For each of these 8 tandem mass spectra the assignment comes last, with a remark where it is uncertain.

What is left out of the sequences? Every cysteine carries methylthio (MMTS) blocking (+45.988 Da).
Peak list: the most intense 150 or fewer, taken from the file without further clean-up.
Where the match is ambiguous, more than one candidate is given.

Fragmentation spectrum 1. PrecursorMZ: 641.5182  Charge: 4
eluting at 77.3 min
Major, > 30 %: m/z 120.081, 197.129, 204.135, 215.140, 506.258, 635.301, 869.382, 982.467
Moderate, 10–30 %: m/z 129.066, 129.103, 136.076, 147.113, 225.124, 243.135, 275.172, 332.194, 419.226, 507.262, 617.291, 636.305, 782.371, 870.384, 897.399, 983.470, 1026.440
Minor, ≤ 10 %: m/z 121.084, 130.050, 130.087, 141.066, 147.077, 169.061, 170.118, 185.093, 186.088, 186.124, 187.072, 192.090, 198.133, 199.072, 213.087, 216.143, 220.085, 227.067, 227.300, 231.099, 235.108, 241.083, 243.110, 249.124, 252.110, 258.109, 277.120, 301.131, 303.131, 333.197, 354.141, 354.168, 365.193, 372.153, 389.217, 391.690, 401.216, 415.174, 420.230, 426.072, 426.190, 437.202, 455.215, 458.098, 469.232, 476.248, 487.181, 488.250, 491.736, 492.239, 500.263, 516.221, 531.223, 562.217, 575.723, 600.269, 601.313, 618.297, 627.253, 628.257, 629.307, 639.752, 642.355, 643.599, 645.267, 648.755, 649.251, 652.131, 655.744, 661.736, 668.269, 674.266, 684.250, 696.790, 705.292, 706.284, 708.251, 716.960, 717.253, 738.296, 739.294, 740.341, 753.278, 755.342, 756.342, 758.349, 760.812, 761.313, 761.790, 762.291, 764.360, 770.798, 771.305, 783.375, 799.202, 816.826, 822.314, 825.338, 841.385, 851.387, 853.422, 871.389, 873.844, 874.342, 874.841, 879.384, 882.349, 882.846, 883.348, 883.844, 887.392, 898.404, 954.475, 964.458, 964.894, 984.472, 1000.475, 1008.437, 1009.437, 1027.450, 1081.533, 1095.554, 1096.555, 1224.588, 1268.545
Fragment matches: a(2) (215.140); imm. F (120.081); y(6) (506.258); y(7) (635.301); b(7)-H2O (869.382); b(8)-H2O (982.467); y(2) (204.135); GA internal (129.066); y(8) (782.371); y(4) (332.194); y(5) (419.226); b(2)-H2O (225.124); y(9) (897.399); y(1)-H2O (129.103); b(7)-H2O iso1 (870.384); b(8)-H2O iso1 (983.470); y(7)-H2O (617.291); b(2) (243.135); y(6) iso1 (507.262); y(1) (147.113); y(3) (275.172); y(7) iso1 (636.305); y(10) (1026.440); imm. Y (136.076); a(2) iso1 (216.143); GQ internal (186.088); y(8) iso1 (783.375); b(3)-H2O (354.168); y(2)-H2O (186.124); y(1)-NH3 (130.087); y(9) iso1 (898.404); HN internal (252.110); GGQ internal (243.110); b(4)-H2O (455.215); b(6)-H2O (755.342); FE internal (277.120); b(9)-H2O (1095.554); ET-H2O internal (213.087); imm. F iso1 (121.084); y(6)-H2O (488.250); y(10)-H2O (1008.437); b(8) (1000.475); y(5)-H2O (401.216); b(10)-NH3²⁺ (639.752); y(4) iso1 (333.197); y(5) iso1 (420.230); YH internal (301.131); FE-CO internal (249.124); TYHN internal (516.221); ET internal (231.099); y(7)-H2O iso1 (618.297); YHN internal (415.174); y(9)-H2O (879.384); y(10) iso1 (1027.450); QE internal (258.109); b(6)-H2O iso1 (756.342); b(9)-H2O iso1 (1096.555); b(8)-H2O iso2 (984.472); b(7)-H2O iso2 (871.389); b(8)-H2O²⁺ iso1 (492.239); b(8)-H2O²⁺ (491.736); HNL internal (365.193); ETYH internal (531.223); b(15)-H2O²⁺ (882.349); y(8)²⁺ (391.690); SSGA internal (303.131); y(10)-H2O iso1 (1009.437); y(8)-H2O (764.360); b(7) (887.392); GGQE internal (372.153); y(13) (1268.545)
Putative IDs: {"EIETYHNLLEGGQEDFESSGAGK with an iron(III) ion in place of three protons (+52.911 Da) (unlocalised)": "fairly high, 90%"}

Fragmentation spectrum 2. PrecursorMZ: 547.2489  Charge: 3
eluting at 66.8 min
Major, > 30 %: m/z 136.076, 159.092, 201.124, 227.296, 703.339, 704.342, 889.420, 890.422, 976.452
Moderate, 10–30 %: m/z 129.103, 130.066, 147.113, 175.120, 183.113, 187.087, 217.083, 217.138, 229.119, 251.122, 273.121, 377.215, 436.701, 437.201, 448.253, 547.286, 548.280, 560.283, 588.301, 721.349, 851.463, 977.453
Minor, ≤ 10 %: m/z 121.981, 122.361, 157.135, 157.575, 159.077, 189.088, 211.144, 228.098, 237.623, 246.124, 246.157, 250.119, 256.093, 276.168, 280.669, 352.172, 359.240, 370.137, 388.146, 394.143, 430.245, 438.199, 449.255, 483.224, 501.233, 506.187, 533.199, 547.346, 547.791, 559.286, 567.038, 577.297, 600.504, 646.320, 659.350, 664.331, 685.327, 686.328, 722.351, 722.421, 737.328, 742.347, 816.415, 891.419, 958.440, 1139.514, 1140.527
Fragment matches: -
Putative IDs: no reliable match

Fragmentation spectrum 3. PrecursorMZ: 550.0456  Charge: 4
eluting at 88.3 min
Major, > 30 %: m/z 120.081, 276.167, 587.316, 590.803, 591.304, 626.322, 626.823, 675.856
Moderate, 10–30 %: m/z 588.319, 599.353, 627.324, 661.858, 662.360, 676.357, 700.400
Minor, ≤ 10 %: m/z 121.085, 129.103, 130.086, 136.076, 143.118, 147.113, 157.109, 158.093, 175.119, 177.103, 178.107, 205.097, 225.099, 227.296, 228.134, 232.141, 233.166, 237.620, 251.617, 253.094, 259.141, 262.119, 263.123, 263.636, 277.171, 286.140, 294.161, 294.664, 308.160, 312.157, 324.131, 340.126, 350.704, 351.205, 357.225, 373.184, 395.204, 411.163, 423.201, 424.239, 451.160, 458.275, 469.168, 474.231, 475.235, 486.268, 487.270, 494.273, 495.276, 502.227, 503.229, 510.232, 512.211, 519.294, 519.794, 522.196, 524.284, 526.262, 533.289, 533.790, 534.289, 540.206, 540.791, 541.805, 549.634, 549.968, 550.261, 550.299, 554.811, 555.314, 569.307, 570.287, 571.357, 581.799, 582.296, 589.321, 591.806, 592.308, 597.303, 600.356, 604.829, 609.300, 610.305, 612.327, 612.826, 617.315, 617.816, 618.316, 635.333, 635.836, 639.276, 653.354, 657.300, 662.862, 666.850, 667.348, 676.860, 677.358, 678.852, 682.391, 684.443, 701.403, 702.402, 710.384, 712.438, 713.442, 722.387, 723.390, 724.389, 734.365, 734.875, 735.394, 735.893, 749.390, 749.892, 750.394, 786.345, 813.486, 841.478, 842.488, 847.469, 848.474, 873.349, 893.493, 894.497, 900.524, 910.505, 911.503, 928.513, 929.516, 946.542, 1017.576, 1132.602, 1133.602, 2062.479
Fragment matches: b(11)²⁺ (626.322); b(10)²⁺ (590.803); imm. F (120.081); b(11)²⁺ iso1 (626.823); y(5) (587.316); b(12)²⁺ (675.856); y(2) (276.167); b(10)²⁺ iso1 (591.304); b(12)²⁺ iso1 (676.357); y(6) (700.400); b(11)²⁺ iso2 (627.324); b(5) (599.353); y(5) iso1 (588.319); b(10)²⁺ iso2 (591.806); b(4) (486.268); y(7) (847.469); b(7) (841.478); y(4) (474.231); y(6) iso1 (701.403); b(8) (928.513); b(13)²⁺ (749.390); b(12)²⁺ iso2 (676.860); b(13)²⁺ iso1 (749.892); b(6) (712.438); y(6)²⁺ (350.704); y(5)²⁺ (294.161); b(11)-H2O²⁺ (617.315); b(9)²⁺ (533.289); imm. F iso1 (121.085); b(11)-H2O²⁺ iso1 (617.816); y(2) iso1 (277.171); b(10)-H2O²⁺ (581.799); y(7) iso1 (848.474); y(1) (175.119); b(5) iso1 (600.356); b(8) iso1 (929.516); y(6)²⁺ iso1 (351.205); b(7) iso1 (842.488); y(10) (1132.602); b(11)-H2O²⁺ iso2 (618.316); b(9)-H2O²⁺ (524.284); a(5) (571.357); b(6) iso1 (713.442); b(10)-H2O²⁺ iso1 (582.296); b(9)²⁺ iso1 (533.790); y(9) (1017.576); HD internal (253.094); SHDA internal (411.163); b(13)²⁺ iso2 (750.394); b(12)-NH3²⁺ (667.348); b(12)-H2O²⁺ (666.850); b(8)-H2O (910.505); y(5)-NH3 (570.287); b(4) iso1 (487.270); y(8) (946.542); y(5) iso2 (589.321); y(4) iso1 (475.235); a(7) (813.486); ESHD internal (469.168); y(11)²⁺ (635.333); SH internal (225.099); y(10) iso1 (1133.602); y(3) (373.184); SHD internal (340.126); y(7)²⁺ (424.239); a(6) (684.443); y(11)²⁺ iso1 (635.836); y(12)²⁺ (678.852); HDA internal (324.131); y(6)-H2O (682.391); b(3) (357.225); HDAV internal (423.201); y(1)-H2O (157.109); b(10)²⁺ iso3 (592.308); y(1)-NH3 (158.093); y(5)-H2O (569.307); y(2)-NH3 (259.141); DAV internal (286.140); y(13)-H2O²⁺ (734.365); a(4) (458.275); y(5)²⁺ iso1 (294.664); y(6) iso2 (702.402); LTD(-h2o) internal (312.157); b(9)²⁺ iso2 (534.289); b(8)-H2O iso1 (911.503); b(12)²⁺ iso3 (677.358); y(4)²⁺ (237.620)
Putative IDs: {"RLSELIESHDAVFLLTD(-h2o)TR": "low, 50%", "RLSELIESHDAVFLLT(-h2o)DTR": "very low, 35%"}
Localization is not certain.

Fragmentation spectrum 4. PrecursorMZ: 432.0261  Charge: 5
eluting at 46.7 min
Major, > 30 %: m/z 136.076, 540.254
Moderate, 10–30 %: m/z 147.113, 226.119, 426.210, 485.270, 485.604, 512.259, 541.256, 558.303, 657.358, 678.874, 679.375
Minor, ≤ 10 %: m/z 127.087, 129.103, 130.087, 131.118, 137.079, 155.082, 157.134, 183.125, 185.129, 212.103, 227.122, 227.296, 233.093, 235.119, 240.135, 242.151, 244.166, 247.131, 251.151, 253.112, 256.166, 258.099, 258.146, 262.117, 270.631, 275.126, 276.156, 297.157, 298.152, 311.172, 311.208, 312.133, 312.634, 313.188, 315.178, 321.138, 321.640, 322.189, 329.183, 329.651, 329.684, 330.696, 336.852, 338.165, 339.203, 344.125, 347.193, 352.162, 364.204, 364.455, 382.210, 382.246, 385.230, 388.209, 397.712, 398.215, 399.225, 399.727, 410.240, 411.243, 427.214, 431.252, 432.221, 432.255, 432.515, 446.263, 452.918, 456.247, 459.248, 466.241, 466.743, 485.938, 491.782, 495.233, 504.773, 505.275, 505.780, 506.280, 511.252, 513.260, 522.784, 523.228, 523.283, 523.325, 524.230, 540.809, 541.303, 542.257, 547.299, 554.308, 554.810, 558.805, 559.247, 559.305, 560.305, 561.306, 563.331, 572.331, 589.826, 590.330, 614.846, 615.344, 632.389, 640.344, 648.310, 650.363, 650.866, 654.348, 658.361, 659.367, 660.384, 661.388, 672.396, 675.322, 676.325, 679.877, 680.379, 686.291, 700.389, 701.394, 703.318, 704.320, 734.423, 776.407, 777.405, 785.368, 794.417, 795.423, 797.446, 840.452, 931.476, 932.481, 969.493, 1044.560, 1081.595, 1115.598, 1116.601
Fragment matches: imm. Y (136.076); b(4) (540.254); y(6) (657.358); y(14)³⁺ (485.270); b(4) iso1 (541.256); y(14)³⁺ iso1 (485.604); b(9)-H2O²⁺ (512.259); y(13)²⁺ (678.874); b(3) (426.210); PGA internal (226.119); y(13)²⁺ iso1 (679.375); y(1) (147.113); y(10)²⁺ (558.303); y(1)-H2O (129.103); PG internal (155.082); y(6) iso1 (658.361); b(2) (298.152); y(7) (794.417); y(1)-NH3 (130.087); PGAIA internal (410.240); imm. Y iso1 (137.079); y(14)³⁺ iso2 (485.938); y(8)²⁺ (466.241); y(10)²⁺ iso1 (558.805); y(3) (347.193); GAIA internal (313.188); y(13)²⁺ iso2 (679.877); y(8) (931.476); a(5) (675.322); y(7)²⁺ (397.712); y(6)²⁺ (329.183); y(2)-H2O (258.146); b(4)-NH3 (523.228); y(7)²⁺ iso1 (398.215); GAI internal (242.151); y(11)²⁺ (614.846); PN internal (212.103); y(8)²⁺ iso1 (466.743); PNV internal (311.172); y(5) (560.305); HH internal (275.126); PGAI internal (339.203); y(2) (276.156); PG-CO internal (127.087); y(7) iso1 (795.423); PGAIAI internal (523.325); y(11)²⁺ iso1 (615.344); b(5) (703.318); AIH internal (322.189); y(7)-H2O (776.407); y(12)²⁺ (650.363); b(4) iso2 (542.257); y(8) iso1 (932.481); AI-CO internal (157.134); b(3) iso1 (427.214); y(9)²⁺ (522.784); PNVAE internal (511.252); b(4)-NH3²⁺ (262.117); y(4) (446.263); b(5)-NH3 (686.291); y(12)²⁺ iso1 (650.866); y(6) iso2 (659.367); b(1) (183.125); AI internal (185.129); y(10)²⁺ iso2 (559.305); AIHH internal (459.248); PNVA internal (382.210); b(4)²⁺ (270.631); HH-CO internal (247.131); IH internal (251.151); y(6)²⁺ iso1 (329.684); a(5) iso1 (676.325); PGAIA internal iso1 (411.243); y(10) (1115.598); y(7)-H2O iso1 (777.405); y(9) (1044.560); HP internal (235.119); y(9)²⁺ iso1 (523.283); b(4)-NH3 iso1 (524.230); b(5) iso1 (704.320); y(13)²⁺ iso3 (680.379); b(5)²⁺ (352.162); y(10) iso1 (1116.601); y(13)³⁺ (452.918); PGA internal iso1 (227.122); y(5) iso1 (561.306); IHH internal (388.209); AIA internal (256.166)
Putative IDs: {"(+26)-RDQNYPGAIAIHHPNVAEK": "fairly high, 90%"}
Cleavages seen: 18 of 18

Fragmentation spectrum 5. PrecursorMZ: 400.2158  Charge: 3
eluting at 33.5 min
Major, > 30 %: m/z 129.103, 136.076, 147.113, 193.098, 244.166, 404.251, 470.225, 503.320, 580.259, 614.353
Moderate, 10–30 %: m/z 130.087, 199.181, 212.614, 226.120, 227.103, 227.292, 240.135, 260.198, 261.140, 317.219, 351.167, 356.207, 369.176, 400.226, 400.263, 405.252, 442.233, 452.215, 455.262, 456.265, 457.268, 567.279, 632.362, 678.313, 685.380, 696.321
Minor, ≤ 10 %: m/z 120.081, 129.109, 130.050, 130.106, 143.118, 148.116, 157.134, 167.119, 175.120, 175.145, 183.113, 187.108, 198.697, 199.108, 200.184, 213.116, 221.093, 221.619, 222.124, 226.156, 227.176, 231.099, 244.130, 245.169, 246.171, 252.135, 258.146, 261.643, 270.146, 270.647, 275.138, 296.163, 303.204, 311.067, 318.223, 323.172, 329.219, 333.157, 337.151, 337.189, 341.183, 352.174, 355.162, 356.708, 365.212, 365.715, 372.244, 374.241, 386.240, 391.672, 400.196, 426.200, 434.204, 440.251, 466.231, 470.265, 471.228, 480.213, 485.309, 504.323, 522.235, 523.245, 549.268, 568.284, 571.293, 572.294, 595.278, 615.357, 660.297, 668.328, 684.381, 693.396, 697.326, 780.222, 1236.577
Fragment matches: y(4) (404.251); b(4) (470.225); y(1)-H2O (129.103); y(5) (503.320); y(1) (147.113); y(6)-H2O (614.353); b(4)-H2O (452.215); y(1)-NH3 (130.087); y(3) (317.219); b(6) (696.321); b(5) (567.279); b(2)-H2O (240.135); b(3)-H2O (351.167); b(6)-H2O (678.313); y(6) (632.362); b(3) (369.176); y(7)-H2O²⁺ (356.207); b(4)-NH3²⁺ (227.103); y(4) iso1 (405.252); a(4) (442.233); y(2) (260.198); VSG-H2O internal (226.120); y(6)-H2O iso1 (615.357); y(5) iso1 (504.323); TP internal (199.108); b(4) iso1 (471.228); a(3) (341.183); b(5)-H2O (549.268); y(7)²⁺ (365.212); b(6) iso1 (697.326); y(7)-H2O²⁺ iso1 (356.708); a(6) (668.328); y(5)-H2O (485.309); y(3) iso1 (318.223); y(1) iso1 (148.116); b(2) (258.146); b(3)-H2O iso1 (352.174); VS internal (187.108); y(4)-H2O (386.240); VSG internal (244.130); y(7)²⁺ iso1 (365.715); b(5) iso1 (568.284); b(5)-H2O²⁺ (275.138)
Putative IDs: {"EKE(-h2o)TPEVSGLK": "low, 50%", "E(-h2o)KETPEVSGLK": "very low, 35%"}
Localization is not certain.

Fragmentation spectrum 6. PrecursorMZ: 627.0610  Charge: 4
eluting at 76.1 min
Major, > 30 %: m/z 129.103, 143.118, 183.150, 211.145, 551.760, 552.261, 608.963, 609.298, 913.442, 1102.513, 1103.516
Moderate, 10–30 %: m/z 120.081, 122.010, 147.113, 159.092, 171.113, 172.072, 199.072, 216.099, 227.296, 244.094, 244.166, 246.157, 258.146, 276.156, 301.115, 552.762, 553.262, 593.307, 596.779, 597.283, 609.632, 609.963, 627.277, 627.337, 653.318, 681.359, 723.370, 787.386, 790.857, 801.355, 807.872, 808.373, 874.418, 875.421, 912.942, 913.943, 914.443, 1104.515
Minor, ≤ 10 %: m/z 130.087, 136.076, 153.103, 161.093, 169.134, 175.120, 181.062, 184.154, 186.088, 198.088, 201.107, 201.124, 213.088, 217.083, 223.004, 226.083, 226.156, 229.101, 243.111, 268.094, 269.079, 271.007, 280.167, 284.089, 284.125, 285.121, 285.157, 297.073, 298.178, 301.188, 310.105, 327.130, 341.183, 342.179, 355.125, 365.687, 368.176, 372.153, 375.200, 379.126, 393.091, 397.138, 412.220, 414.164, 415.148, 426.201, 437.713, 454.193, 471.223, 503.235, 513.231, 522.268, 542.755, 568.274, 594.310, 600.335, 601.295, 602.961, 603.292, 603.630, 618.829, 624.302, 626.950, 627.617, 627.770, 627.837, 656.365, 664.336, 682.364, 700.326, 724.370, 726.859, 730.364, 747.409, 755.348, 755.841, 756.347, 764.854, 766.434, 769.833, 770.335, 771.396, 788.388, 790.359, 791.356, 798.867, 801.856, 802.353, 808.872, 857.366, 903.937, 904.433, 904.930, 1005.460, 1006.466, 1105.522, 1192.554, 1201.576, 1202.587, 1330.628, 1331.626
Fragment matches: y(10) (1102.513); y(10)²⁺ (551.760); y(10) iso1 (1103.516); PL-CO internal (183.150); y(17)³⁺ iso1 (609.298); y(17)³⁺ (608.963); y(10)²⁺ iso1 (552.261); y(17)²⁺ iso1 (913.442); a(2) (143.118); PL internal (211.145); y(17)²⁺ (912.942); b(2) (171.113); imm. F (120.081); y(17)³⁺ iso2 (609.632); b(7) (681.359); y(10) iso2 (1104.515); y(8) (874.418); y(2) (246.157); y(15)²⁺ (807.872); SQ internal (216.099); y(5) (593.307); y(17)²⁺ iso2 (913.943); NG internal (172.072); NGE internal (301.115); y(15)²⁺ iso1 (808.373); y(10)²⁺ iso2 (552.762); y(7) (787.386); S(-h2o)E internal (199.072); y(17)³⁺ iso3 (609.963); y(10)²⁺ iso3 (553.262); y(8) iso1 (875.421); y(17)²⁺ iso3 (914.443); b(5) (471.223); y(9) (1005.460); y(1) (175.120); y(4) (522.268); y(10) iso3 (1105.522); y(12) (1330.628); y(17)-NH3²⁺ iso1 (904.930); b(7)-NH3 (664.336); b(7) iso1 (682.364); y(14)-NH3²⁺ (755.841); y(17)-NH3²⁺ (904.433); QS(-h2o)EV internal (426.201); b(6) (568.274); AN internal (186.088); PLS internal (298.178); QS(-h2o)E internal (327.130); y(11) (1201.576); y(15)²⁺ iso2 (808.872); y(13)²⁺ (700.326); y(8)²⁺ (437.713); SQS(-h2o)E internal (414.164); b(5)-NH3 (454.193); GEP internal (284.125); y(7) iso1 (788.388); ANG internal (243.111); y(6) (730.364); y(10)-H2O²⁺ (542.755); y(9)²⁺ (503.235); y(17)-H2O²⁺ (903.937); PLSQS(-h2o)E internal (624.302); y(9) iso1 (1006.466); b(3) (285.157); y(5) iso1 (594.310); b(4) (342.179); y(11)²⁺ (601.295); y(14)-H2O²⁺ (755.348); y(11) iso1 (1202.587); LS internal (201.124); PM-CO internal (201.107); S(-h2o)E-H2O internal (181.062); ANGE internal (372.153); QS(-h2o) internal (198.088); y(14)-NH3²⁺ iso1 (756.347); PL-CO internal iso1 (184.154); SQS(-h2o) internal (285.121); y(3) (375.200); y(6)²⁺ (365.687); PM internal (229.101); y(12) iso1 (1331.626); y(15)-H2O²⁺ (798.867); y(10)³⁺ (368.176); b(2)-H2O (153.103); PLS-H2O internal (280.167)
Putative IDs: {"VANGEPLPLSQS(-h2o)EVPMSGHAFEAR": "medium, 65%", "VANGEPLPLSQSE(-h2o)VPMSGHAFEAR": "very low, 20%", "VANGEPLPLS(-h2o)QSEVPMSGHAFEAR": "very low, 5%"}
Localization is not certain.

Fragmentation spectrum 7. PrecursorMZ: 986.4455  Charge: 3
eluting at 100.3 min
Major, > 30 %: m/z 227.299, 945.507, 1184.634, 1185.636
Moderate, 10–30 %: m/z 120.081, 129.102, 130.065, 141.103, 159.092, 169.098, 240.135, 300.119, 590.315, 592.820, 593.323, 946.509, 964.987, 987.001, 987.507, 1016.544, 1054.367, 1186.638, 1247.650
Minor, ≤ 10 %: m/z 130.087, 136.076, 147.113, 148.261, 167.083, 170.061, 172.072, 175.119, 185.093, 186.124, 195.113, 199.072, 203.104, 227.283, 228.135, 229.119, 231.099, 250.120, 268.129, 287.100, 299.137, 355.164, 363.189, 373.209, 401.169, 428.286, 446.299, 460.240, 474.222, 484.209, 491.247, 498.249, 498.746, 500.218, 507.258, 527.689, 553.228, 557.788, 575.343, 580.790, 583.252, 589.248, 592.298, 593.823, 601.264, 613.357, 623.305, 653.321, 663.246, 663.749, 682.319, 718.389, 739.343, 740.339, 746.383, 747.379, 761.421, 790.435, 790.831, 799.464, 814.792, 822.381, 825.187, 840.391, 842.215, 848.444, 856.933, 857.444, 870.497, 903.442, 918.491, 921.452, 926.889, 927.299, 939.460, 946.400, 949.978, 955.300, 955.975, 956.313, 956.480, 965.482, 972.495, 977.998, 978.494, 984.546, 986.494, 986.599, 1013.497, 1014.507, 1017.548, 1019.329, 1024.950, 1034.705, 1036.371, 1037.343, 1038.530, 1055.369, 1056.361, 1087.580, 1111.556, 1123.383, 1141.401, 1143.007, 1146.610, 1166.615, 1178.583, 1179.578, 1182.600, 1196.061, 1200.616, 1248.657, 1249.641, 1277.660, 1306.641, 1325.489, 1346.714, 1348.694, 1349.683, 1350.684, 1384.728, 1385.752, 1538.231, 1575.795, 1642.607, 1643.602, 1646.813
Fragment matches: y(11) (1184.634); y(11) iso1 (1185.636); y(8) (945.507); b(10) (1054.367); imm. W (159.092); y(8) iso1 (946.509); y(11)²⁺ (592.820); y(11) iso2 (1186.638); PAA internal (240.135); y(9) (1016.544); y(1)-H2O (129.102); y(11)²⁺ iso1 (593.323); y(1) (147.113); b(9) (955.300); b(16)-H2O (1642.607); b(2) (172.072); b(3) (287.100); PSWET internal (601.264); b(8) (842.215); y(9) iso1 (1017.548); y(10) (1087.580); b(10)-NH3 (1037.343); b(16)-H2O iso1 (1643.602); b(8)-NH3 (825.187); PSWE internal (500.218); y(6) (761.421); b(11)-H2O (1123.383); y(11)-H2O (1166.615); y(5) (575.343); b(10) iso1 (1055.369); y(1)-NH3 (130.087); y(4) (446.299); b(13)-H2O (1325.489); y(11)²⁺ iso2 (593.823); b(11) (1141.401); y(4)-H2O (428.286); a(9) (927.299)
Putative IDs: {"NGDCSN(deam)GM(ox)IVSTTTESIPAAPSWETVVK": "fairly high, 95%"}
Molecular formula: C123H197N31O47S3; Cleavages seen: 14 of 27

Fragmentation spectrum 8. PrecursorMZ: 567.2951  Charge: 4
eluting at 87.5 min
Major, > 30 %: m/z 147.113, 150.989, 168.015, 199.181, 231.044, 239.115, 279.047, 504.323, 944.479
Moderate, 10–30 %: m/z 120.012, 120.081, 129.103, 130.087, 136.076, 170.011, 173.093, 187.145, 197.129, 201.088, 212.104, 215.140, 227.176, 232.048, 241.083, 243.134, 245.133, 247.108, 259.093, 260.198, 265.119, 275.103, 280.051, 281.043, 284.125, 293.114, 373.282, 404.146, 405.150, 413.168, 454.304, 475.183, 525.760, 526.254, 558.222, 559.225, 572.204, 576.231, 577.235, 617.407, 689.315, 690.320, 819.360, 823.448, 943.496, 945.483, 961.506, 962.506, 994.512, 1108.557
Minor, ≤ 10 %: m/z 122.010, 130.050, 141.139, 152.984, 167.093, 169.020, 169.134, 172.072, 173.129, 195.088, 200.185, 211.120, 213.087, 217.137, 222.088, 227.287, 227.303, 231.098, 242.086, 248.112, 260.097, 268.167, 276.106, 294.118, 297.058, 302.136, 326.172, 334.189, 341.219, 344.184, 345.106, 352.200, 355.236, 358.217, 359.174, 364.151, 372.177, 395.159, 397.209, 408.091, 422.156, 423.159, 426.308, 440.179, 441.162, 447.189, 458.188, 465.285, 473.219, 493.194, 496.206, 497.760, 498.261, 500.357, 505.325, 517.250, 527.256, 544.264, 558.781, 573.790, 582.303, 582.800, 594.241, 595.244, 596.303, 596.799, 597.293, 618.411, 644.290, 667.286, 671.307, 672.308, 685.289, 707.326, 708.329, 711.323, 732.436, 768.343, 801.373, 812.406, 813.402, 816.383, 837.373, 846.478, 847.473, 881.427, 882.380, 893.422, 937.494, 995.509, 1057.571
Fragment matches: -
Putative IDs: unassigned

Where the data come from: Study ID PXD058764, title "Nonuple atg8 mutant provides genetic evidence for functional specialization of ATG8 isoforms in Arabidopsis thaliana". The sample was obtained from Arabidopsis thaliana. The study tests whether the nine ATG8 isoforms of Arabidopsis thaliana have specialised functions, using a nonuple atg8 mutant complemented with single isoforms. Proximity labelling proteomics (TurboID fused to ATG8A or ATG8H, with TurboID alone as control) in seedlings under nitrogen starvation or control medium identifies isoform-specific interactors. The sample: strain: Col-0; material: seedlings, 7-day-old; extract: streptavidin pull-down of biotinylated proteins, on-bead trypsin digest. Protein cleavage by trypsin. Measured on Orbitrap Exploris 480 (HCD).